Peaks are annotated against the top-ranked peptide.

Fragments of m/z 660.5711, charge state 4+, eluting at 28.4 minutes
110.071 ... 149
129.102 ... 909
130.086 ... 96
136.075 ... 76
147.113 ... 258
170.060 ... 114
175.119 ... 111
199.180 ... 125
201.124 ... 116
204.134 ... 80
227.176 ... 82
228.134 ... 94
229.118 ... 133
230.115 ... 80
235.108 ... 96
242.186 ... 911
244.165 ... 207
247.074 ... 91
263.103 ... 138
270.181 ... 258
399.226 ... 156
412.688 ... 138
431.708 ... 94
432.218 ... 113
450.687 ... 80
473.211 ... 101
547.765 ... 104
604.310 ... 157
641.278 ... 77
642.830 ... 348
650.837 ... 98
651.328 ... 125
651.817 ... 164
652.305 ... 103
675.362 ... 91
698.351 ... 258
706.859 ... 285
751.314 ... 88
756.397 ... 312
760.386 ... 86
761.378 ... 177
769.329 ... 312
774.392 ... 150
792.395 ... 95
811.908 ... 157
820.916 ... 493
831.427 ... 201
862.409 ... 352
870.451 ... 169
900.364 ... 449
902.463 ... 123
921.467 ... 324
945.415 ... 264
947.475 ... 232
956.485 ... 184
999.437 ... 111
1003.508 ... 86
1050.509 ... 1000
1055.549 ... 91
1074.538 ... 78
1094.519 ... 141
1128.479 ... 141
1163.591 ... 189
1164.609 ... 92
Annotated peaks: y2-H2O = 242.19, y1-H2O = 129.10, y14++ = 820.92, b7 = 900.36, y11++ = 642.83, y13++ = 756.40, b6 = 769.33, y12++ = 706.86, y12-NH3++ = 698.35, y1 = 147.11, y8 = 956.49, y15++ = 870.45, y14-H2O++ = 811.91, imm H = 110.07, b9 = 1128.48, b8 = 999.44, y1-NH3 = 130.09, y9 = 1055.55, y6 = 675.36, b6-H2O = 751.31, b7++ = 450.69
Top candidate: TWHESQMVEVQTQVSH(+57.02)NTEALK, 70%
Precursor neutral mass: 2638.255 Da

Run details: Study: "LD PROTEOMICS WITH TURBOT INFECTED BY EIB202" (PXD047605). Source organism: Scophthalmus maximus. The sample: material: liver lipid droplets; time: 48 hours post-injection; treatment: PBS injection (control). Proteins were subjected to digestion with trypsin. The peptide ions were fragmented by HCD; the mass spectrometer was Q Exactive HF.